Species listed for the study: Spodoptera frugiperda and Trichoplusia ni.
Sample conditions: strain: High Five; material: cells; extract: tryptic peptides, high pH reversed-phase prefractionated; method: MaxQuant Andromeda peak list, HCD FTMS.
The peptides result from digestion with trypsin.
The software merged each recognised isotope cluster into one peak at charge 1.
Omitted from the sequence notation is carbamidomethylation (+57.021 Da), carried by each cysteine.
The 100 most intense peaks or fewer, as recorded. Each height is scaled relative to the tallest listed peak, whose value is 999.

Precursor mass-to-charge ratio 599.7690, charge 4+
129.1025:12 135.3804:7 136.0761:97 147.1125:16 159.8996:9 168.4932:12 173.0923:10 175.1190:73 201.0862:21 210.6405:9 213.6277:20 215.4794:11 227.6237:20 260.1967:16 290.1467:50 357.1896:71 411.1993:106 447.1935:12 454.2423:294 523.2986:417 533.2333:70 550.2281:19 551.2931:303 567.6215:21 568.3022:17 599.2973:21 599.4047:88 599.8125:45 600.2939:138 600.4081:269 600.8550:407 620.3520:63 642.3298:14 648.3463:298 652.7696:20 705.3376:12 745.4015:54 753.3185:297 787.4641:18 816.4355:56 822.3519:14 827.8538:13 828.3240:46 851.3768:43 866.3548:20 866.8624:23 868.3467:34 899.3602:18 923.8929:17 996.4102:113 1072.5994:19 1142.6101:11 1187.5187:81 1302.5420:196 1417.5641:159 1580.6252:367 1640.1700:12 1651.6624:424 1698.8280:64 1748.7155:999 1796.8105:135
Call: AERPPPPAYDDRYN[Deamidated]GYGGEDR
Probability: 99%
Elemental formula: C103H146N30O37
Precursor mass error: +0.2 ppm
Matched intensity: 71%
Backbone bonds with an ion: 15 of 20
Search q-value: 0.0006
Observed mass: 2395.047 Da
Peaks accounted for: imm. Y 136.0761, a2+ 173.0923, y1+ 175.1190, b2+ 201.0862, b4++ 227.6237, y2+ 290.1467, b3+ 357.1896, b4+ 454.2423, a5+ 523.2986, y5+ 533.2333, int YDDR 550.2281, b5+ 551.2931, a6+ 620.3520, b6+ 648.3463, b7+ 745.4015, y7+ 753.3185, b8+ 816.4355, y15-NH3++ 866.3548, y15-NH3++ isotope 866.8624, y8+ 868.3467, y10+ 1187.5187, y11+ 1302.5420, y12+ 1417.5641, y13+ 1580.6252, y14+ 1651.6624, y15+ 1748.7155